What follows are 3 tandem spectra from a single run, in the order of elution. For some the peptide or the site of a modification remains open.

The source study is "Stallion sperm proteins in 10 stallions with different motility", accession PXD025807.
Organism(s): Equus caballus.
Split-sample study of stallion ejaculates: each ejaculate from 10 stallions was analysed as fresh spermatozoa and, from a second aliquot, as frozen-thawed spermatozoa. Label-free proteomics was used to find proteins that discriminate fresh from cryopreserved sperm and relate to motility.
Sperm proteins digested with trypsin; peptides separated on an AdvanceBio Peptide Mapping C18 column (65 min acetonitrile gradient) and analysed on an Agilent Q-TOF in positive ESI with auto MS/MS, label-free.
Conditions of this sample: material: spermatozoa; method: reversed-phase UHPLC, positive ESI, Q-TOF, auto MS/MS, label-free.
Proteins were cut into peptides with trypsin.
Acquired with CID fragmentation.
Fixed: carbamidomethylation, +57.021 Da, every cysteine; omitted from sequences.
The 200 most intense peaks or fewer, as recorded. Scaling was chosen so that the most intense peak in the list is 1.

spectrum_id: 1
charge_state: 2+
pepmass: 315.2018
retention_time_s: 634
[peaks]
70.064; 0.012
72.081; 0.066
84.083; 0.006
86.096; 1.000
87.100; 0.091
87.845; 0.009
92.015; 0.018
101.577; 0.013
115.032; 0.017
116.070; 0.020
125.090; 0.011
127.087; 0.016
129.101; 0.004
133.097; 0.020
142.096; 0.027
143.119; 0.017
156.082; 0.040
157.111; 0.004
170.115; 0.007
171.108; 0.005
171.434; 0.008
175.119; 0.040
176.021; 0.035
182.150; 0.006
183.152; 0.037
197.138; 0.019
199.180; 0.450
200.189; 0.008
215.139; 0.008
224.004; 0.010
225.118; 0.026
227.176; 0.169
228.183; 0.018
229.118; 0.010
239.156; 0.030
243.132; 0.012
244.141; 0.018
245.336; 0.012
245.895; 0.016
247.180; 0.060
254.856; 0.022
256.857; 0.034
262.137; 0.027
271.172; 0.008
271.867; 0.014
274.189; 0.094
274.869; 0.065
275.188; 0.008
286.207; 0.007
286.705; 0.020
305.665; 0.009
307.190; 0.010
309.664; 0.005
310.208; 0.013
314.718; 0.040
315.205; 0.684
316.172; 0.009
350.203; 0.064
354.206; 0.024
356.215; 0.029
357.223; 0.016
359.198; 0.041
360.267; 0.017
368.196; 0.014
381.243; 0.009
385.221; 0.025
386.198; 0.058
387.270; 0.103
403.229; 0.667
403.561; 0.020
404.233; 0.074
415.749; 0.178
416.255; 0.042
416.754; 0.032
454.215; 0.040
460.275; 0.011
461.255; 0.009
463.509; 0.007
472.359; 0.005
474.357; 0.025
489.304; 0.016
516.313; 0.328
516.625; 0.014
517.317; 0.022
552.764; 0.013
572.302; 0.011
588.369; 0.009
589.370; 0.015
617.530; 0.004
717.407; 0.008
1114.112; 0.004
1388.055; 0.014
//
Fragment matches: 86.096 is imm L/I | 315.205 is precursor²⁺ | 403.229 is y5 | 199.180 is a2 | 516.313 is y6 | 227.176 is b2 | 87.100 is imm L/I M+1 | 404.233 is y5 M+1 | 386.198 is y5-NH3 | 517.317 is y6 M+1 | 129.101 is y1-H2O
Best match: ILAAGGK - 0.45 / none of these - 0.55
Observed mass: 628.389 Da

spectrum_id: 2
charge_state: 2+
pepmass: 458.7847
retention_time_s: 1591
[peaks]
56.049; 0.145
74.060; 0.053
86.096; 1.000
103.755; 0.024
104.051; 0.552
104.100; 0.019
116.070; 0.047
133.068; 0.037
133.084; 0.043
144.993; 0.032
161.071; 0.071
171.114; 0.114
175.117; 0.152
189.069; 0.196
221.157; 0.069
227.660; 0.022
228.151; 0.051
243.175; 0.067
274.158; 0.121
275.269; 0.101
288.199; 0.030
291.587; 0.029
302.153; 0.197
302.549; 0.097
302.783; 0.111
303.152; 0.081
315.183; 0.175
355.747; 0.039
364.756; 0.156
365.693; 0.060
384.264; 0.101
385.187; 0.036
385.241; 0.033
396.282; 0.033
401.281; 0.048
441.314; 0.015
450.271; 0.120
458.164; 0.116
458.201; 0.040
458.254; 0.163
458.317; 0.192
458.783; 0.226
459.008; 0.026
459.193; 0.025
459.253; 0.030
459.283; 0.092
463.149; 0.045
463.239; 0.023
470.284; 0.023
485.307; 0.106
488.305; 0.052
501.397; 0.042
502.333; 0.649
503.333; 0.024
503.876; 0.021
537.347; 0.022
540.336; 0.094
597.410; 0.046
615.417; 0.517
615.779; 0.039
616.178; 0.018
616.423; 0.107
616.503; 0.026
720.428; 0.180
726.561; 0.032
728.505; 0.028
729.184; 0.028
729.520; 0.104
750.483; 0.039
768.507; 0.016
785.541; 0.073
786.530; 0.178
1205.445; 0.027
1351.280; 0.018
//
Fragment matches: 86.096 is imm L/I | 502.333 is y4 | 104.051 is imm M | 615.417 is y5 | 458.783 is precursor²⁺ | 302.153 is b3 | 189.069 is b2 | 364.756 is y6²⁺ | 175.117 is y1 | 274.158 is a3 | 450.271 is precursor-NH3²⁺ | 171.114 is internal GI | 616.423 is y5 M+1 | 485.307 is y4-NH3 | 384.264 is y3-NH3 | 161.071 is a2 | 74.060 is imm T | 401.281 is y3 | 597.410 is y5-H2O | 355.747 is y6-H2O²⁺ | 385.241 is internal GILT | 288.199 is y2 | 728.505 is y6 | 503.333 is y4 M+1 | 768.507 is y7-NH3
Best match: MGILTLLR - 0.99
Observed mass: 915.555 Da

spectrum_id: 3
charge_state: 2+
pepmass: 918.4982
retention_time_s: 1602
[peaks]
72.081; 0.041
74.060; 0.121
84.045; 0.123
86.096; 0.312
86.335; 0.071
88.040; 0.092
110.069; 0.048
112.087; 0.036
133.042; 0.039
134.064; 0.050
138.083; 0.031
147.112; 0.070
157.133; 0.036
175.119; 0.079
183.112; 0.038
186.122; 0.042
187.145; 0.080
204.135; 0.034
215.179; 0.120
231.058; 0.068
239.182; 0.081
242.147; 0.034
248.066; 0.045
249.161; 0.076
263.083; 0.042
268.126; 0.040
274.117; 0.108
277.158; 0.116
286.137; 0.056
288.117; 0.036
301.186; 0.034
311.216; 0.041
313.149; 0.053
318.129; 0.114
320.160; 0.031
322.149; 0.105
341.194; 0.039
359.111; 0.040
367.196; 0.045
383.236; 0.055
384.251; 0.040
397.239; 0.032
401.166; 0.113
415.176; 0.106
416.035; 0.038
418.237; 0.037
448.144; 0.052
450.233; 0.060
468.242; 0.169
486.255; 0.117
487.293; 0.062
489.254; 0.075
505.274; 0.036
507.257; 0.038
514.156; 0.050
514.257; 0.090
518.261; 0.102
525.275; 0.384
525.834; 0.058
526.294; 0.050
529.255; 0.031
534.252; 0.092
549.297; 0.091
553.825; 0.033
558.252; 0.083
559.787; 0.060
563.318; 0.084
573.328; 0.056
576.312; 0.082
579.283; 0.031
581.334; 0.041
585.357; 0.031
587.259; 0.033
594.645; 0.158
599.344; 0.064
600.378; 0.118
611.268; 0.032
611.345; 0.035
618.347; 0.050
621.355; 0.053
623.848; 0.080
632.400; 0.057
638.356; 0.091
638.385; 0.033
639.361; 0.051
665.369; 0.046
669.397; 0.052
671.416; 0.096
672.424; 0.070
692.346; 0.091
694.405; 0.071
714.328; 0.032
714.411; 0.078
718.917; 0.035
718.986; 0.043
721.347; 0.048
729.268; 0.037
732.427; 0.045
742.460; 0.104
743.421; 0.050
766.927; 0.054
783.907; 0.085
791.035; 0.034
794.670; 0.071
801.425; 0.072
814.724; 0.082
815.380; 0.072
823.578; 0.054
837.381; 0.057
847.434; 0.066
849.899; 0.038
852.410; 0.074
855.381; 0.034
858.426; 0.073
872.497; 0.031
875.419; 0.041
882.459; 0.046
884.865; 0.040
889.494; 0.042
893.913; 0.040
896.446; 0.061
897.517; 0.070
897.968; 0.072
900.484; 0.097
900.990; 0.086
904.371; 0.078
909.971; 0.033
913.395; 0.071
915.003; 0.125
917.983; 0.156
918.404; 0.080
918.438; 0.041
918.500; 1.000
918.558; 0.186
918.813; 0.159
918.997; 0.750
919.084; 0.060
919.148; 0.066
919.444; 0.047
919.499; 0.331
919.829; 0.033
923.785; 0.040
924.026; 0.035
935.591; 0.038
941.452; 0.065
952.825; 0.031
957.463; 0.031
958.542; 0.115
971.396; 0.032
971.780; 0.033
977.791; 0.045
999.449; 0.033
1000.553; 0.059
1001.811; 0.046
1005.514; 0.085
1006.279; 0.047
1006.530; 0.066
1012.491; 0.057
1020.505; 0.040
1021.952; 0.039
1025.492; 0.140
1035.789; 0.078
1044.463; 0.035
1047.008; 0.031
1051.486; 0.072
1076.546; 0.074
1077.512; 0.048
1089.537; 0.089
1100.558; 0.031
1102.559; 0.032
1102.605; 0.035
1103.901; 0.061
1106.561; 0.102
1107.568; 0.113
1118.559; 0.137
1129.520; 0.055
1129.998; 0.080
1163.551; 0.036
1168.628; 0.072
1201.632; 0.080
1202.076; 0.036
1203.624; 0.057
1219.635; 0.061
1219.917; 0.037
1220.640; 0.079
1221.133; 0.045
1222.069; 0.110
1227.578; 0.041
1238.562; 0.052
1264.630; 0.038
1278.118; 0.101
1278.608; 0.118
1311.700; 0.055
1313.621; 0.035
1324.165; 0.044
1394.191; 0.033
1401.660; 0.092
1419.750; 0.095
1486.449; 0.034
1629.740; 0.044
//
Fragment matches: 525.275 is y5 | 86.096 is imm L/I | 74.060 is a1 | 486.255 is b5-H2O | 1107.568 is y10 M+1 | 322.149 is internal PSH | 1106.561 is y10 | 1419.750 is y13 | 638.356 is y6 | 1089.537 is y10-NH3 | 1005.514 is y9 | 1201.632 is y11-H2O | 1220.640 is y11 M+1 | 801.425 is y7 | 147.112 is y1 | 599.344 is b6-H2O | 1219.635 is y11 | 286.137 is b3-H2O | 1311.700 is b12 | 766.927 is y14²⁺ | 639.361 is y6 M+1 | 110.069 is imm H | 186.122 is y2-H2O | 341.194 is y3 | 507.257 is y5-H2O | 204.135 is y2 | 909.971 is precursor-NH3²⁺
Best match: TTTLSILTGFYLPSHGK - 0.99
Observed mass: 1834.982 Da